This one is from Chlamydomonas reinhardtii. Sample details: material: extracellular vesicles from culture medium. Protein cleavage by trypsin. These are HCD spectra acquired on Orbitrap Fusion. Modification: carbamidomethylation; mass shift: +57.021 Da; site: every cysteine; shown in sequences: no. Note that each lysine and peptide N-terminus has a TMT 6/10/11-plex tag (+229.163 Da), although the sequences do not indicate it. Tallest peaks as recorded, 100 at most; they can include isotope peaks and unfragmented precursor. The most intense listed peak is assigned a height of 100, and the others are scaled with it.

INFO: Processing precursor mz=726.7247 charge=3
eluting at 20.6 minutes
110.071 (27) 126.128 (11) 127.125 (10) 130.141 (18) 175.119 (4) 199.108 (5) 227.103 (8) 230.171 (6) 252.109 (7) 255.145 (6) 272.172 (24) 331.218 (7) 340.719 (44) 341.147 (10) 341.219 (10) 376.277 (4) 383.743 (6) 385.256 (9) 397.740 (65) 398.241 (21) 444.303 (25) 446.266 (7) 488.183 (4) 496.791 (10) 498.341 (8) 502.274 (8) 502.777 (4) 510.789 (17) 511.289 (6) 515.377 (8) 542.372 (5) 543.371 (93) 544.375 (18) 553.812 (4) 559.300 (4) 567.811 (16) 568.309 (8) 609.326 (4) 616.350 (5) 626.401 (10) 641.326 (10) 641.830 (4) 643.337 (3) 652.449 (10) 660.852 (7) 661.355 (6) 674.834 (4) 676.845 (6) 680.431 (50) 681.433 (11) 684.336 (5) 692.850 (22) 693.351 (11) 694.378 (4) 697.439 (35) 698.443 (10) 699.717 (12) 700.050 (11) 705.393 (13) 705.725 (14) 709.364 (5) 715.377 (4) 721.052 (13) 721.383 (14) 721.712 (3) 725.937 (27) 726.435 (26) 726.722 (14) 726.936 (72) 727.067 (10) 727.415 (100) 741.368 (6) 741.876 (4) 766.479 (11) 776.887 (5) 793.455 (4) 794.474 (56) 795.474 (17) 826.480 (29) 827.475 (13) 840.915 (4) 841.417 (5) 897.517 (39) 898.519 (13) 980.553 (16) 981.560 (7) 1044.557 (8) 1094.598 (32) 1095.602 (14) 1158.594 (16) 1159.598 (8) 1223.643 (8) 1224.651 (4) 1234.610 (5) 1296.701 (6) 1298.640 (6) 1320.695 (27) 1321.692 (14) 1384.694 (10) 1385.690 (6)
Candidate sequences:
1. TLVHNPENM[Oxidation]AEAQLLPR | 0.99
Modified residues: oxidation on M9
Monoisotopic mass: 2177.1466 Da
Precursor error: +2.6 ppm
Share of listed intensity explained: 77%
Bonds covered: 16 of 16
Protein: Uncharacterized protein (CHLRE_06g307750v5, A8IMR9)
Position in protein: 252-268
Taxon: Chlamydomonas reinhardtii
Observed mass: 2177.152 Da
Assignments: y1 = 175.119; y2 = 272.172; y3 = 385.256; y4 = 498.341; y5 = 626.401; y6 = 697.439; y7 = 826.480; y8 = 897.517; y9 = 1044.557; y10 = 1158.594; y12 = 1384.694; y12++ = 692.850; b1 = 331.218; b2 = 444.303; b3 = 543.371; b4 = 680.431; b4++ = 340.719; b5 = 794.474; b5++ = 397.740; b6++ = 446.266; b7++ = 510.789; b8++ = 567.811; b9++ = 641.326; b10++ = 676.845; b11++ = 741.368; b12++ = 776.887; b13++ = 840.915; y2-NH3 = 255.145; y9-CH4SO = 980.553; y10-CH4SO = 1094.598; y11-CH4SO = 1223.643; y12-CH4SO = 1320.695; y12-CH4SO++ = 660.852; y12-NH3++ = 684.336; b7-NH3++ = 502.274; b8-NH3++ = 559.300; a3 = 515.377; a5 = 766.479; precursor-CH4SO+++ = 705.393; precursor-NH3+++ = 721.052; precursor+++ = 726.722; internal PE-CO = 199.108; internal PE = 227.103; internal HN = 252.109; internal NPE = 341.147; internal PENM[Oxidation] = 488.183; immonium H = 110.071; intact tag = 230.171; reporter ion = 126.128; reporter ion = 127.125; reporter ion = 130.141; b4++ M+1 = 341.219; b5++ M+1 = 398.241; b7-NH3++ M+1 = 502.777; b7++ M+1 = 511.289; b3 M+1 = 544.375; b8++ M+1 = 568.309; b9++ M+1 = 641.830; y12-CH4SO++ M+1 = 661.355; b4 M+1 = 681.433; y12++ M+1 = 693.351; y6 M+1 = 698.443; precursor-CH4SO+++ M+1 = 705.725; precursor-NH3+++ M+1 = 721.383; precursor-NH3+++ M+2 = 721.712; b11++ M+1 = 741.876; b5 M+1 = 795.474; y7 M+1 = 827.475; b13++ M+1 = 841.417; y8 M+1 = 898.519; y9-CH4SO M+1 = 981.560; y10-CH4SO M+1 = 1095.602; y10 M+1 = 1159.598; y11-CH4SO M+1 = 1224.651; y12-CH4SO M+1 = 1321.692; y12 M+1 = 1385.690